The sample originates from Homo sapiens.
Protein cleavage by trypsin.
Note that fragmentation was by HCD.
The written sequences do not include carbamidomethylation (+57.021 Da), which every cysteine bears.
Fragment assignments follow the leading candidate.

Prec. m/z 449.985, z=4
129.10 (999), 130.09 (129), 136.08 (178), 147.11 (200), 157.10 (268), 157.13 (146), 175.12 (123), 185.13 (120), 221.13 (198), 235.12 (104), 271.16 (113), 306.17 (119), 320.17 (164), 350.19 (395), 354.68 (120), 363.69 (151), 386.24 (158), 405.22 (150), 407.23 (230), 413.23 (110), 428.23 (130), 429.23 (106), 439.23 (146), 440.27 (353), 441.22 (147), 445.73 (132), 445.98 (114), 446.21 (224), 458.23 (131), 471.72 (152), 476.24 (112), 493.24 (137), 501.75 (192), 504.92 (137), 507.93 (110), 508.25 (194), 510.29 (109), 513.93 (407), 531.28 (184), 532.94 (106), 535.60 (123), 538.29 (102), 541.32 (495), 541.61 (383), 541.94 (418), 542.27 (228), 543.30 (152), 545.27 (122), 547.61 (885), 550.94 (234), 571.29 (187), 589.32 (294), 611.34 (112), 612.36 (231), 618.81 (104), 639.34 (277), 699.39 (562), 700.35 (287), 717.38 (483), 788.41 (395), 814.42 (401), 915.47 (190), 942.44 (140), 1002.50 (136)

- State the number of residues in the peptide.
  15 residues.

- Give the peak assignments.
  129.10 a1, 130.09 y1-NH3, 147.11 y1, 157.10 b1, 235.12 PH internal, 271.16 y4 2+, 350.19 y6 2+, 405.22 b3, 440.27 y3, 445.73 parent-NH3 4+, 445.98 parent-NH3 4+ M+1, 458.23 y8 2+, 493.24 y9-NH3 2+, 501.75 y9 2+, 513.93 y13 3+, 538.29 FRPH internal, 541.32 y4, 543.30 b4-H2O, 547.61 y14 3+, 550.94 b14 3+, 612.36 y5, 618.81 y11 2+, 699.39 y6, 814.42 y7, 915.47 y8, 1002.50 y9

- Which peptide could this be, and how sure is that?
  (carb)-LTFRPHSTDSATHRK (confidence 99%)

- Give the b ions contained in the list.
  b1, b3 and b14.

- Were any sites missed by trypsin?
  Yes: after R14 (1 in all).